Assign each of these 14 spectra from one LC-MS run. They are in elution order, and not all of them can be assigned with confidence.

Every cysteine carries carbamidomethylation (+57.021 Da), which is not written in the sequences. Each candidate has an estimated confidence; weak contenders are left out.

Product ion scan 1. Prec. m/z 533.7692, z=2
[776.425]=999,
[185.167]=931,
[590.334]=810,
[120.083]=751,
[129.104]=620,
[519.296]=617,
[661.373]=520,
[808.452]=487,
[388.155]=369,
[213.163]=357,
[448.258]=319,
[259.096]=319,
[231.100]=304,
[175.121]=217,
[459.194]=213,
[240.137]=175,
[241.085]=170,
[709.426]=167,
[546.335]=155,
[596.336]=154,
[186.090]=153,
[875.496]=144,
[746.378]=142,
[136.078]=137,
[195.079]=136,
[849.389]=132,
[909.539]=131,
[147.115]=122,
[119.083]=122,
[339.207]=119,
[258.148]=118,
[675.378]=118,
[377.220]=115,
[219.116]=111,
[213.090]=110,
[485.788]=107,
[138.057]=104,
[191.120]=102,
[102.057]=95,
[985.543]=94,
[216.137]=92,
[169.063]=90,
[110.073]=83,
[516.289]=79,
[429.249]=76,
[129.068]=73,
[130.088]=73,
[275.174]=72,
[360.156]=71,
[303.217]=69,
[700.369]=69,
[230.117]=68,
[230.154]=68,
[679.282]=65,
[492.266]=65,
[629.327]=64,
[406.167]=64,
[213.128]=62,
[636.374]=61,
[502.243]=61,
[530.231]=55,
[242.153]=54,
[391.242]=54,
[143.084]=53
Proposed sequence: EEFAAAATTR (high)
Calculated monoisotopic mass: 1065.5091 Da
Bond coverage: 7 of 9
Order not fixed by the main ion series: none
Fragment annotation:
mz,ion
590.33,y6
120.08,immonium F
519.30,y5
661.37,y7
388.16,b3-H2O
448.26,y4
259.10,b2
231.10,a2
175.12,y1
459.19,b4-H2O
241.09,b2-H2O
377.22,y3
102.06,a1
406.17,b3
530.23,b5-H2O

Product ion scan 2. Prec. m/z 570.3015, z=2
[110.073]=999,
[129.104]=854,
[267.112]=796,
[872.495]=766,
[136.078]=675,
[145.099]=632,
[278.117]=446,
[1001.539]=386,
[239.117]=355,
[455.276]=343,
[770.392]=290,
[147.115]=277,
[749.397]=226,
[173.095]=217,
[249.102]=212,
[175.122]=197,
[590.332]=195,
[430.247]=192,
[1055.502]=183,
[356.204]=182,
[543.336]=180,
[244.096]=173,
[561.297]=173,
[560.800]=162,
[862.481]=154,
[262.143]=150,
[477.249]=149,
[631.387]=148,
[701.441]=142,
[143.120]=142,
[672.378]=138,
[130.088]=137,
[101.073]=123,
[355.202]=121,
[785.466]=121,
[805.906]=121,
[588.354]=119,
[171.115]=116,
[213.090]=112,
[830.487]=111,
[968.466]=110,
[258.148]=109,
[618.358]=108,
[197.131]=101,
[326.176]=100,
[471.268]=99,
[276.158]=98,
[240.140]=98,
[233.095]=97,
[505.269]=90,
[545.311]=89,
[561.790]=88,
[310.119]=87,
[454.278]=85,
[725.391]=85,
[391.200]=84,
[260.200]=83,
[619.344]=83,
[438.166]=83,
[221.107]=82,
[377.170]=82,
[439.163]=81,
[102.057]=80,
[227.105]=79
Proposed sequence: YNIMLKDDK (high)
Calculated monoisotopic mass: 1138.5692 Da
Bond coverage: 7 of 8
Order not fixed by the main ion series: Y1-N2
Fragment annotation:
mz,ion
129.10,y1-H2O
136.08,immonium Y
278.12,b2
147.12,y1
749.40,y6
561.30,p-H2O++
862.48,y7
262.14,y2
130.09,y1-NH3
618.36,y5
505.27,y4
561.79,p-NH3++
391.20,b3
377.17,y3
Apparently also in the isolation window: HESLELPASR, 2+, precursor 569.80. Ions: y1 175.12, b2 267.11, y4 430.25, y5 543.34, y6 672.38, y7 785.47, y8 872.50, y9 1001.54

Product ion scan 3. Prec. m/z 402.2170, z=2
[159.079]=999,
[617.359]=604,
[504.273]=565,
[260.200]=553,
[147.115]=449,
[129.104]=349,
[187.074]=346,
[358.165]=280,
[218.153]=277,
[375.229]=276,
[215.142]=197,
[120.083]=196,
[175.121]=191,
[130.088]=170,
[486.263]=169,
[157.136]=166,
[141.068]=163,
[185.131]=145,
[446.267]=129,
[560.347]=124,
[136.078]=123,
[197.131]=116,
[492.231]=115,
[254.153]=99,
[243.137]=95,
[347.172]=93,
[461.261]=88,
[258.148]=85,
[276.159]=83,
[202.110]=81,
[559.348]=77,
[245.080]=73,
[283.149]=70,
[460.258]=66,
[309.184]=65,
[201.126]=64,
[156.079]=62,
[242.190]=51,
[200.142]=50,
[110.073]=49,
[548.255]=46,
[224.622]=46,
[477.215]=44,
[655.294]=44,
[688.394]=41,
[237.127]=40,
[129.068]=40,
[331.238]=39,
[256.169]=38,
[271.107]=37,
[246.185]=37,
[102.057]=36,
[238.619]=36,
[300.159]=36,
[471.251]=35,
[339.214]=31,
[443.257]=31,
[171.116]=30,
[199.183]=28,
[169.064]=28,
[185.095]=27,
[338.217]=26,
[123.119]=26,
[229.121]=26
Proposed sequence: DAIEDLK (high)
Calculated monoisotopic mass: 802.4072 Da
Bond coverage: 6 of 6
Order not fixed by the main ion series: none
Fragment annotation:
mz,ion
159.08,a2
617.36,y5
504.27,y4
260.20,y2
147.12,y1
129.10,y1-H2O
187.07,b2
358.17,internal-IED
375.23,y3
215.14,internal-IE-CO
130.09,y1-NH3
486.26,y4-H2O
157.14,internal-AI-CO
185.13,internal-AI
243.14,internal-IE
245.08,internal-ED
309.18,y5++
201.13,internal-DL-CO
242.19,y2-H2O
688.39,y6
102.06,immonium E
300.16,b3
471.25,internal-IEDL
169.06,b2-H2O
229.12,internal-DL

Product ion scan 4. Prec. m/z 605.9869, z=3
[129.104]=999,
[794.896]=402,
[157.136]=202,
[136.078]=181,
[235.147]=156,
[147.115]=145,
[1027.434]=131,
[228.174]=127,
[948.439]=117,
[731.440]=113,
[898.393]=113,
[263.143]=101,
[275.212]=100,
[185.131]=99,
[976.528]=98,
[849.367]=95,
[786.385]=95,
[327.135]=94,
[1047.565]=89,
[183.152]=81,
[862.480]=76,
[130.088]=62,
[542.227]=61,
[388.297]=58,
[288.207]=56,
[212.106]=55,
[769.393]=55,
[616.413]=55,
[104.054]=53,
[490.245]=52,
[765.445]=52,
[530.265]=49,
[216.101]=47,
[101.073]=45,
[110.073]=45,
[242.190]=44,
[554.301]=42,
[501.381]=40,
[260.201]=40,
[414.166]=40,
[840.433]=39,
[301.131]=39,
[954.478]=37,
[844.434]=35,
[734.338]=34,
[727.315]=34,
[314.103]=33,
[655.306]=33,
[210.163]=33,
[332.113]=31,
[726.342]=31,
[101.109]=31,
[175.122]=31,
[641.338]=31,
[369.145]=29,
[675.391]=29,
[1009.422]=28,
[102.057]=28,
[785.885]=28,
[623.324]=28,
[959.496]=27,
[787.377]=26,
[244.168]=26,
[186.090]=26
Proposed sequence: KVPNDSQANMDDILKK (high)
Calculated monoisotopic mass: 1814.9196 Da
Bond coverage: 13 of 15
Order not fixed by the main ion series: P3-D5
Fragment annotation:
mz,ion
129.10,y1-H2O
794.90,y14++
147.12,y1
228.17,b2
731.44,y6
275.21,y2
976.53,y8
786.39,y14-NH3++
327.14,internal-PND
1047.57,y9
862.48,y7
130.09,y1-NH3
542.23,internal-PNDSQ
388.30,y3
769.39,b7
616.41,y5
104.05,immonium M
530.27,y14+++
101.07,immonium Q
554.30,b5
501.38,y4
414.17,internal-PNDS
840.43,b8
954.48,b9
844.43,y15++
210.16,b2-H2O
101.11,a1
641.34,b6
785.89,y14-H2O++
623.32,b6-H2O
959.50,y8-NH3

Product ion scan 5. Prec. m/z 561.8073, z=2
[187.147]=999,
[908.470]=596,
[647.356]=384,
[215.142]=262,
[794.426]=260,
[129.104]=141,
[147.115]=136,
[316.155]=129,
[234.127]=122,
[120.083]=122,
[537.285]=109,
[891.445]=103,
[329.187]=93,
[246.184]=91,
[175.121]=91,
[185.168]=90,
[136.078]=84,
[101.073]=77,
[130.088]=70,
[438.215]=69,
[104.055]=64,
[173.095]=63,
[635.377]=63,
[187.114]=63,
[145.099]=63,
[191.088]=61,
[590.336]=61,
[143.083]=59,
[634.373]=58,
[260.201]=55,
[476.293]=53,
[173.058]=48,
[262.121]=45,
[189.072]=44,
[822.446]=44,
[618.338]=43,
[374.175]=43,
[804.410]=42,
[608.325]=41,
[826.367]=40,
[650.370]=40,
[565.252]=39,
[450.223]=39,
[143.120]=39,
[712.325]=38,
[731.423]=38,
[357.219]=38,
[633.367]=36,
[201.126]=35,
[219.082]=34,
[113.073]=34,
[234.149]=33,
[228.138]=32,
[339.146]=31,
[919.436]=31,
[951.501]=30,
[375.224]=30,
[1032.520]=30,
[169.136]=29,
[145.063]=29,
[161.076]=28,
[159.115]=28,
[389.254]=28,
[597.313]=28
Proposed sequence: TLNFGNSTIR (high)
Calculated monoisotopic mass: 1121.5829 Da
Bond coverage: 7 of 9
Order not fixed by the main ion series: T1-L2, T8-I9
Fragment annotation:
mz,ion
187.15,a2
908.47,y8
647.36,y6
215.14,b2
794.43,y7
234.13,internal-NF-CO
120.08,immonium F
891.45,y8-NH3
329.19,b3
175.12,y1
590.34,y5
476.29,y4
262.12,internal-NF
228.14,internal-LN
389.25,y3

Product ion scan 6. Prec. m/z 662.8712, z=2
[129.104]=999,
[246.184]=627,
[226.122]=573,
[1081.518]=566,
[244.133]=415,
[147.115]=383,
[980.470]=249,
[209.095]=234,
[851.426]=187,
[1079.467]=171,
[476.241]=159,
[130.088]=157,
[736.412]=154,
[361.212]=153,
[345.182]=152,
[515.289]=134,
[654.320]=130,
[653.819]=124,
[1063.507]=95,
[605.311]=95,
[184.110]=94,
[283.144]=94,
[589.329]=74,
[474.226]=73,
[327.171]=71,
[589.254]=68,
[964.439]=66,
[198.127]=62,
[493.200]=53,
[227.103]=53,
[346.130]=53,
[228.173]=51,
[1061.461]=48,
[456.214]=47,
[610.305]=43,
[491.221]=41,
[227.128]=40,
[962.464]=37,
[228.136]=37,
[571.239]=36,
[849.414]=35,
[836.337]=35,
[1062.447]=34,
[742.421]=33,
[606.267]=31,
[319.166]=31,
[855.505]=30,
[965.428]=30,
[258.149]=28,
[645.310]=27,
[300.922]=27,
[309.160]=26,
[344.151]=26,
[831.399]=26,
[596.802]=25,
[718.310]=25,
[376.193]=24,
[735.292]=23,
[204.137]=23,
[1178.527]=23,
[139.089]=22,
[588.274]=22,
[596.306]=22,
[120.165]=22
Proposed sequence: LNNQLNIPVDGK (fairly high)
Calculated monoisotopic mass: 1323.7147 Da
Bond coverage: 7 of 11
Order not fixed by the main ion series: L1-N2, N3-Q4, N6-I7, P8-V9
Fragment annotation:
mz,ion
129.10,y1-H2O
147.12,y1
130.09,y1-NH3
515.29,y5
228.14,b2
742.42,y7
319.17,y3
855.51,y8
204.14,y2
Apparently also in the isolation window: DKTEDFIDDVK, 2+, precursor 662.83. Ions: b2 244.13, y2 246.18, b3 345.18, y3 361.21, b4 474.23, y4 476.24, b5 589.25, y5 589.33, b7 849.41, y7 851.43, b8 964.44, y8 980.47, b9 1079.47, y9 1081.52

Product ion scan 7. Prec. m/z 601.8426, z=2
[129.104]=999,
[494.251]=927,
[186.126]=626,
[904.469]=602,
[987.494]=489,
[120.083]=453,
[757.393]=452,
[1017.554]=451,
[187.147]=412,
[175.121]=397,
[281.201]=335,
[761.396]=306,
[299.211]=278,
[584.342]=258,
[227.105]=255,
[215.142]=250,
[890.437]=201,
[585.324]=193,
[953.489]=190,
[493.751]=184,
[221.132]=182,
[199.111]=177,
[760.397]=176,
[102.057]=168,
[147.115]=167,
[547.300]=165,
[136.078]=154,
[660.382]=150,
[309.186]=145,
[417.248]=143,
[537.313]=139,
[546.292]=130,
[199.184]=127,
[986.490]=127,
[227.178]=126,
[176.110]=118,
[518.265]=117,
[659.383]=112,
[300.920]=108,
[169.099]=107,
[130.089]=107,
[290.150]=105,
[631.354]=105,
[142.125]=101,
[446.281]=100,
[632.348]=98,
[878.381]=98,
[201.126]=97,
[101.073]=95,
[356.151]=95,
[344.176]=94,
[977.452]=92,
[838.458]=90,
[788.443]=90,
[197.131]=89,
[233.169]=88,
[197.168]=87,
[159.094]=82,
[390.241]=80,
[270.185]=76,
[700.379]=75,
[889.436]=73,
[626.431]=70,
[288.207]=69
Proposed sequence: GKLFGYFGSVK (high)
Calculated monoisotopic mass: 1201.6495 Da
Bond coverage: 7 of 10
Order not fixed by the main ion series: G1-K2, G8-V10
Fragment annotation:
mz,ion
129.10,y1-H2O
186.13,b2
904.47,y8
120.08,immonium F
757.39,y7
1017.55,y9
281.20,b3-H2O
299.21,b3
147.12,y1
136.08,immonium Y
537.31,y5
169.10,b2-NH3
130.09,y1-NH3
446.28,b4
390.24,y4
700.38,y6
Apparently also in the isolation window: LTPEELVEDR, 2+, precursor 600.82. Ions: y1 175.12, b2 215.14, y2 290.15, y4 518.27, y5 631.35, y6 760.40, y7 889.44, y8 986.49

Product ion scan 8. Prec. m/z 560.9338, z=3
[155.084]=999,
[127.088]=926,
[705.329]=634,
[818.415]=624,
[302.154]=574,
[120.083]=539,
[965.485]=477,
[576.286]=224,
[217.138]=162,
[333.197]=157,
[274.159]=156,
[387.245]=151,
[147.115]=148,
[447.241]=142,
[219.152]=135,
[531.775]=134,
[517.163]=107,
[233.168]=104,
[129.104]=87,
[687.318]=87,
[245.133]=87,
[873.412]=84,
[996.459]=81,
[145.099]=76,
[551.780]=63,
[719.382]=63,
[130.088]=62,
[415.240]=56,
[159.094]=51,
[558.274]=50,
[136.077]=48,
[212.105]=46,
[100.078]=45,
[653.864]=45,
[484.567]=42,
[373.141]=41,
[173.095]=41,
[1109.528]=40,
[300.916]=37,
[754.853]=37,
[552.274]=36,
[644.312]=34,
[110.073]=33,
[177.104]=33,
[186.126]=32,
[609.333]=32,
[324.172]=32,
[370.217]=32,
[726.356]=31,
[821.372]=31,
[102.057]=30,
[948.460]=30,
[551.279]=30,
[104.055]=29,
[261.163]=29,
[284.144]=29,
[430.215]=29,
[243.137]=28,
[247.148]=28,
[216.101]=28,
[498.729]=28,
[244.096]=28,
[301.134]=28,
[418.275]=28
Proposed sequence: ATGPNMIDTADHYFK (fairly high)
Calculated monoisotopic mass: 1679.7614 Da
Bond coverage: 5 of 14
Order not fixed by the main ion series: A1-T2, P4-M6, D8-F14
Fragment annotation:
mz,ion
155.08,b2-H2O
120.08,immonium F
147.12,y1
129.10,y1-H2O
996.46,y8
145.10,a2
130.09,y1-NH3
136.08,immonium Y
212.11,b3-H2O
484.57,y12+++
173.10,b2
1109.53,y9
754.85,y13++
110.07,immonium H
726.36,y12++
104.06,immonium M
498.73,y8++
Apparently also in the isolation window: GPFLEENWK, 2+, precursor 560.29. Ions: b3 302.15, y2 333.20, b4 415.24, y3 447.24, y4 576.29, y5 705.33, y6 818.42, y7 965.49

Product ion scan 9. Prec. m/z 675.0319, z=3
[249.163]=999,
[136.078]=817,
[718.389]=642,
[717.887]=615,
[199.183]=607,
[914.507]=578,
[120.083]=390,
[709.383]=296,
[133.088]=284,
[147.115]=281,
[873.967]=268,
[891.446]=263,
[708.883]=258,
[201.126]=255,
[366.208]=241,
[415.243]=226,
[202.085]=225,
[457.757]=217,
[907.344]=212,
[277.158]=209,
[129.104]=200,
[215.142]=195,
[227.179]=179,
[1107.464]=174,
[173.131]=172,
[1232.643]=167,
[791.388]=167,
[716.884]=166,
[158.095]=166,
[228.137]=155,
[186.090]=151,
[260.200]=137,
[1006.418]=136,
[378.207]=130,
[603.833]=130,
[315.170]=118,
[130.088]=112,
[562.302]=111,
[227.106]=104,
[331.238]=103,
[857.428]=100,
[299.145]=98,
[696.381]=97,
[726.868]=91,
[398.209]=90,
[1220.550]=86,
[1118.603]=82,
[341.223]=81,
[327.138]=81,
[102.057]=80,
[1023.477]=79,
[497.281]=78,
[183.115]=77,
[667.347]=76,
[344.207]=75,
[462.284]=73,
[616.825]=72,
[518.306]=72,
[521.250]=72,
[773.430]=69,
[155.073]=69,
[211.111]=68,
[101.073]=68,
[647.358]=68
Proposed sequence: YISNITVNGFPGIEKNEK (fairly high)
Calculated monoisotopic mass: 2022.0422 Da
Bond coverage: 8 of 17
Order not fixed by the main ion series: Y1-I2, S3-N4, T6-V7, G9-F10, P11-E14, K15-E17
Fragment annotation:
mz,ion
249.16,a2
136.08,immonium Y
914.51,y8
120.08,immonium F
147.12,y1
873.97,y16++
457.76,y8++
277.16,b2
129.10,y1-H2O
1232.64,y11
716.88,y13++
315.17,y5-H2O++
130.09,y1-NH3
1118.60,y10
102.06,immonium E
616.83,y11++
518.31,y4
773.43,y14++

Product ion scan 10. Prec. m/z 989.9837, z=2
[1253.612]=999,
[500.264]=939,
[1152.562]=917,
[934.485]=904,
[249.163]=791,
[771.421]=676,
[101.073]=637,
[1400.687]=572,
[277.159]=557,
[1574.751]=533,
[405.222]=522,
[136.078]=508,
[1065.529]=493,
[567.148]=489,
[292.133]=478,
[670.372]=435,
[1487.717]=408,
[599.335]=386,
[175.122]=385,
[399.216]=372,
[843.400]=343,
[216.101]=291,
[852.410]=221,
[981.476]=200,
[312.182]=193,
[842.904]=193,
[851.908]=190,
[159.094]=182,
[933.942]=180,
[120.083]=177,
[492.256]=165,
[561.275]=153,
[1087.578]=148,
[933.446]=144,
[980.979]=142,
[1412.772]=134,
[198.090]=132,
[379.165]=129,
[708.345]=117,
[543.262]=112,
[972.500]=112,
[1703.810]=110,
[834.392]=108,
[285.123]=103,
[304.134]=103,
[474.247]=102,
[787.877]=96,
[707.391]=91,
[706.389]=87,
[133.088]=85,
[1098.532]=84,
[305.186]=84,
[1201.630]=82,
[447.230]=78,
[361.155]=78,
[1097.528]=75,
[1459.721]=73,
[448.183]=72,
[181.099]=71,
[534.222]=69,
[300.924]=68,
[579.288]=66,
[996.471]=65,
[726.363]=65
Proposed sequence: IYQSSFTSMYTAVTSHR (high)
Calculated monoisotopic mass: 1977.9255 Da
Bond coverage: 16 of 16
Order not fixed by the main ion series: none
Fragment annotation:
mz,ion
1253.61,y11
500.26,y4
1152.56,y10
934.49,y8
249.16,a2
771.42,y7
101.07,immonium Q
1400.69,y12
277.16,b2
1574.75,y14
405.22,b3
136.08,immonium Y
1065.53,y9
292.13,internal-YQ
670.37,y6
1487.72,y13
599.34,y5
175.12,y1
399.22,y3
843.40,y15-NH3++
216.10,internal-QS
852.41,y15++ isotope
981.48,p-NH3++
312.18,y2
842.90,y15-H2O++
851.91,y15++
933.94,y16++ isotope
120.08,immonium F
492.26,b4
561.28,b5-H2O
933.45,y16++
980.98,p-H2O++
198.09,internal-QS-H2O
379.17,internal-YQS
708.35,b6-H2O
787.88,y14++
361.16,internal-YQS-H2O
579.29,b5
726.36,b6

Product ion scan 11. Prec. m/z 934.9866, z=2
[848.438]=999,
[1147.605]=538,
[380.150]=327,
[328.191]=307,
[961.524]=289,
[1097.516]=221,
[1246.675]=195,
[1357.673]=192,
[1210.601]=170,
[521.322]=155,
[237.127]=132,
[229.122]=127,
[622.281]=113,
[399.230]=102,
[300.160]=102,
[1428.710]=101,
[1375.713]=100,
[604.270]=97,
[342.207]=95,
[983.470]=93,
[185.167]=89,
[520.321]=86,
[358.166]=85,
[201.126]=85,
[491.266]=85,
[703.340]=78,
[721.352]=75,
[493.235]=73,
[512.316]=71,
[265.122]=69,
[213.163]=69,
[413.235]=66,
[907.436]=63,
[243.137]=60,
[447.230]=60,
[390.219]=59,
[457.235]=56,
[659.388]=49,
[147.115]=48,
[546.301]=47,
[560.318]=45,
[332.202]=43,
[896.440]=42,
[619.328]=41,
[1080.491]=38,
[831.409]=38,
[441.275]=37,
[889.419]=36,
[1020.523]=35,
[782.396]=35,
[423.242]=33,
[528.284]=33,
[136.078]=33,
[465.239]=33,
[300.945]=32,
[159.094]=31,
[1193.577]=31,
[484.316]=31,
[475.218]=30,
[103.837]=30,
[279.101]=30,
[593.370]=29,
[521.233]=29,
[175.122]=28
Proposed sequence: VLDLAFLNSNYQTGWK (fairly high)
Calculated monoisotopic mass: 1867.9468 Da
Bond coverage: 13 of 15
Order not fixed by the main ion series: V1-L2, G14-W15
Fragment annotation:
mz,ion
328.19,b3
1097.52,y9
1357.67,y11
1210.60,y10
300.16,internal-DLA
1428.71,y12
342.21,internal-LDL
983.47,y8
185.17,a2
491.27,y4
512.32,b5
213.16,b2
447.23,internal-DLAF
390.22,y3
659.39,b6
147.12,y1
332.20,internal-LAF
896.44,y7
619.33,y5
1080.49,y9-NH3
441.28,b4
782.40,y6
136.08,immonium Y
159.09,immonium W
1193.58,y10-NH3
484.32,a5

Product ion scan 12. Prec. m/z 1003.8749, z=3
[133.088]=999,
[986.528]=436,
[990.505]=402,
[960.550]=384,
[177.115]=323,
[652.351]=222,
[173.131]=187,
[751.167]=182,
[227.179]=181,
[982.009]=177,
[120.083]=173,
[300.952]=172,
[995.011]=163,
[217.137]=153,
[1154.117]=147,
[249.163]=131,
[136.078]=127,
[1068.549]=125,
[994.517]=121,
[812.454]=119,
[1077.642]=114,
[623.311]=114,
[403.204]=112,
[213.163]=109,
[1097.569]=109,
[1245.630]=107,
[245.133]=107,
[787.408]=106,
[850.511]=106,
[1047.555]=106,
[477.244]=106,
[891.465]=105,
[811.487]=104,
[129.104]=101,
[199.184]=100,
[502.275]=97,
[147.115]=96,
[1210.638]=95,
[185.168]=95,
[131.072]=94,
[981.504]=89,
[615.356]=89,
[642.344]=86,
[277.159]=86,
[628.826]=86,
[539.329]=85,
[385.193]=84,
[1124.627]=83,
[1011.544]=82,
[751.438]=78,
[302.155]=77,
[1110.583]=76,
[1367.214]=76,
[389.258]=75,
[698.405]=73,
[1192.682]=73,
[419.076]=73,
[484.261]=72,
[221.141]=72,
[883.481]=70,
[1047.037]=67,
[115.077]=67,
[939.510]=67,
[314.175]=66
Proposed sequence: RANIETSDIQQVIFGNVLQAGLGQNPAR (low)
Fragment annotation:
mz,ion
120.08,immonium F
1154.12,y22-H2O++
994.52,y10-NH3
812.45,y8
642.34,y6
628.83,b11++
1124.63,y11
1011.54,y10
1110.58,b10-H2O
883.48,y9

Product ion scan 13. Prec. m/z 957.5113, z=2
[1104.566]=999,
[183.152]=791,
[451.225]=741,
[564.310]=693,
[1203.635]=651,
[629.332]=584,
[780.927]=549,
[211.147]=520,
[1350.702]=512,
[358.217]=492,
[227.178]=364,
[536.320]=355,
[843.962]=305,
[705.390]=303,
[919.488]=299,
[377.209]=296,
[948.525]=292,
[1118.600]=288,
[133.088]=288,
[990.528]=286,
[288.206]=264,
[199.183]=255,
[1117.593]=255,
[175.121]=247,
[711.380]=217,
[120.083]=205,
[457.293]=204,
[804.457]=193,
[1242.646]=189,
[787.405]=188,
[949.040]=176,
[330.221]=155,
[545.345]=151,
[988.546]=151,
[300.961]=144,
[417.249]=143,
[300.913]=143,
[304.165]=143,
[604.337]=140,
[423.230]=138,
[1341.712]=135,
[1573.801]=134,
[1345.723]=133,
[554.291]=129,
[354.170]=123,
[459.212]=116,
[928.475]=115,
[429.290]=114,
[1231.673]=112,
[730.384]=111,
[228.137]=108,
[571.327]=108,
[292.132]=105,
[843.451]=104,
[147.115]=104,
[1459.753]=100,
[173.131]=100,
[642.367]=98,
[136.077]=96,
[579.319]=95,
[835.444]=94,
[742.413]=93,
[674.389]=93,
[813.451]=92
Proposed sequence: [-17.0265]-QEIPLFVNADVTNITEK (high)
Calculated monoisotopic mass: 1912.9782 Da
Bond coverage: 12 of 16
Order not fixed by the main ion series: Q1-I3, N13-I14, T15-E16
Fragment annotation:
mz,ion
1104.57,y10
183.15,internal-IP-CO
451.23,b4
564.31,b5
1203.64,y11
780.93,y14++
211.15,internal-IP
1350.70,y12
358.22,internal-PLF
705.39,y6
919.49,y8
377.21,y3
990.53,y9
711.38,b6
120.08,immonium F
804.46,y7
604.34,y5
423.23,a4
354.17,b3
228.14,internal-NI
571.33,internal-PLFVN
147.12,y1
642.37,internal-PLFVNA

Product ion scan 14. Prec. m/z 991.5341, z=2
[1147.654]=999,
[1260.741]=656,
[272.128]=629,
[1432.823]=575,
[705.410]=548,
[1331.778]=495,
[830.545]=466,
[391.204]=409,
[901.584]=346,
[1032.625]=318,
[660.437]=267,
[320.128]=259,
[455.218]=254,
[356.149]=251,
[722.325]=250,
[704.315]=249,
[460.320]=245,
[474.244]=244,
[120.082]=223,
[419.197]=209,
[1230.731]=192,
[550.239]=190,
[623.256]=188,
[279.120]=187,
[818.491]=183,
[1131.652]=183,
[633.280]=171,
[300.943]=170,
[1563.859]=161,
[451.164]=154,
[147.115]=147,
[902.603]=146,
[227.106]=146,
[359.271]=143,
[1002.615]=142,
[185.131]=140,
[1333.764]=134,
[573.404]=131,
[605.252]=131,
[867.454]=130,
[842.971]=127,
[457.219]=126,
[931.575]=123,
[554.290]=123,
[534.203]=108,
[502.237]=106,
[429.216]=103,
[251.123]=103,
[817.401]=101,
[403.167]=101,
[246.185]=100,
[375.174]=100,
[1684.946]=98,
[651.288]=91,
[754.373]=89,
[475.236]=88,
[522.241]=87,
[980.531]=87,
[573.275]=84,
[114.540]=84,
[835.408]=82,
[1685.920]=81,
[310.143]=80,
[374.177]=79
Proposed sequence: VGDFMTAIDMAGLSLTLVK (high)
Calculated monoisotopic mass: 1981.0264 Da
Bond coverage: 15 of 18
Order not fixed by the main ion series: V1-D3, G12-L13
Fragment annotation:
mz,ion
1147.65,y11
1260.74,y12
272.13,b3
1432.82,y14
1331.78,y13
830.55,y8
391.20,a4
901.58,y9
1032.63,y10
660.44,y6
320.13,internal-GDF
722.33,b7
704.32,b7-H2O
460.32,y4
120.08,immonium F
419.20,b4
550.24,b5
279.12,internal-FM
633.28,b6-H2O
1563.86,y15
147.12,y1
359.27,y3
185.13,internal-AI
573.40,y5
251.12,internal-FM-CO
817.40,b8-H2O
246.19,y2
651.29,b6
835.41,b8

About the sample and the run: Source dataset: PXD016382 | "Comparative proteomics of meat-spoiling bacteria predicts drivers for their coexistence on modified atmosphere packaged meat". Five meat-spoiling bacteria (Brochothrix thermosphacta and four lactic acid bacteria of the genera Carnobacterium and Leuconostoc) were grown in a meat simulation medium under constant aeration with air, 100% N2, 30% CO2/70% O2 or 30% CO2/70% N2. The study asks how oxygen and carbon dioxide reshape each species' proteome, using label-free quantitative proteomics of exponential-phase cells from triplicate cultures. Sample conditions: material: bacterial cells; medium: meat simulation medium; time: exponential growth phase. The protein sample was treated with trypsin for digestion. Spectra were acquired by HCD fragmentation; the instrument was Q Exactive HF-X.